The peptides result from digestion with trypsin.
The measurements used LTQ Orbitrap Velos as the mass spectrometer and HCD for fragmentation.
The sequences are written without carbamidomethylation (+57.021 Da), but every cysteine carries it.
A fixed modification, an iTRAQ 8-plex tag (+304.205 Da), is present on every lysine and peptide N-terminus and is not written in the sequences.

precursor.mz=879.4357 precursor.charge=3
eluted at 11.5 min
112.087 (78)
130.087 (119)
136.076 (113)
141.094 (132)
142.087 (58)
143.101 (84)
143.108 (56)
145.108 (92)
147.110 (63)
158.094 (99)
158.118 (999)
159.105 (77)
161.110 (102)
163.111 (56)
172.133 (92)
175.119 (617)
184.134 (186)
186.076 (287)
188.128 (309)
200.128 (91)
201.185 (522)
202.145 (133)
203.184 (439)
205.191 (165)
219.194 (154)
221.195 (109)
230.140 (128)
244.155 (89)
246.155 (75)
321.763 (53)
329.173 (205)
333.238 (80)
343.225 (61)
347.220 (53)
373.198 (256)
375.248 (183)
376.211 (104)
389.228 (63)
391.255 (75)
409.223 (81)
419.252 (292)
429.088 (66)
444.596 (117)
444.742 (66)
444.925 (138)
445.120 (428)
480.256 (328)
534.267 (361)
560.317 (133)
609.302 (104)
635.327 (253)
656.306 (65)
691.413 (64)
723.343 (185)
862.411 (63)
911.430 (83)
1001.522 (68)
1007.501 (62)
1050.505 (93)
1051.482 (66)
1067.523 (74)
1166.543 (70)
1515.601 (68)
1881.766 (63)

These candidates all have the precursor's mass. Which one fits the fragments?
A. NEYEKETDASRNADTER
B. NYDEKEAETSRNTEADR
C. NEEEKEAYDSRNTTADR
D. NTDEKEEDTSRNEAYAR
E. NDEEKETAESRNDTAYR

Choose D, NTDEKEEDTSRNEAYAR.

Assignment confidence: high
Matched peaks: y1 = 175.119 | y2 = 246.155 | y3 = 409.223 | y4 = 480.256 | y5 = 609.302 | y6 = 723.343 | y9 = 1067.523 | y9^2 = 534.267 | y11^2 = 656.306 | y14^2 = 1001.522 | b1 = 419.252 | b3 = 635.327 | y1-NH3 = 158.094 | y7-NH3 = 862.411 | y9-NH3 = 1050.505 | a1 = 391.255 | imm R-NH3 = 112.087 | imm Y = 136.076